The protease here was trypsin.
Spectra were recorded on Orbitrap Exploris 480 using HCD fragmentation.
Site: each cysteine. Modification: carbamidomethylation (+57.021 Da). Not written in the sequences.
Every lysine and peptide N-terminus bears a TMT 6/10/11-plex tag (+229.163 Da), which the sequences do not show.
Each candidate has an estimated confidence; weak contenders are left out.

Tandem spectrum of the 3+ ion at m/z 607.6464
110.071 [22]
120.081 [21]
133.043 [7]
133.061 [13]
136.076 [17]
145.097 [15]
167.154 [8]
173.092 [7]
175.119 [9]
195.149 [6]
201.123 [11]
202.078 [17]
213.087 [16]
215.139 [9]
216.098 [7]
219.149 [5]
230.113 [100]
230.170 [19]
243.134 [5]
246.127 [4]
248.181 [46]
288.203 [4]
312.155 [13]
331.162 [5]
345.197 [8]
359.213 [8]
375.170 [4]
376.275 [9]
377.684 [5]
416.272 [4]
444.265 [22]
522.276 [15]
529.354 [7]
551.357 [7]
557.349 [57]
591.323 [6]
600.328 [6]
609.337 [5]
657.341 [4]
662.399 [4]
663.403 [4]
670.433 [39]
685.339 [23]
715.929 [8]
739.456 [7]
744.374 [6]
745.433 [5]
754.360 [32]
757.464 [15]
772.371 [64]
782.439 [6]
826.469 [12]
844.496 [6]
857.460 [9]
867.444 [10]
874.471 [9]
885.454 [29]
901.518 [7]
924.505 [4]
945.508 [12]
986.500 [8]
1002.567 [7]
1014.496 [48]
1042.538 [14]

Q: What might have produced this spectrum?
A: DVLISSGTNTCLTPN
Est. probability: 0.99

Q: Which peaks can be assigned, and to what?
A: 133.061: y1; 230.113: y2; 331.162: y3; 345.197: b1; 444.265: b2; 557.349: b3; 670.433: b4; 757.464: b5; 844.496: b6; 901.518: b7; 1002.567: b8; 213.087: y2-NH3; 739.456: b5-H2O; 416.272: a2; 529.354: a3; 375.170: internal-TCL; 133.043: C(cam) immonium; 230.170: cleaved tag

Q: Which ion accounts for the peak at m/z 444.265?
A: m/z 444.265 represents b2, namely the first 2 residues (DV), charge 1+.

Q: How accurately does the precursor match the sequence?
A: The theoretical value, m/z 607.6469, yields a relative error of -0.8 ppm.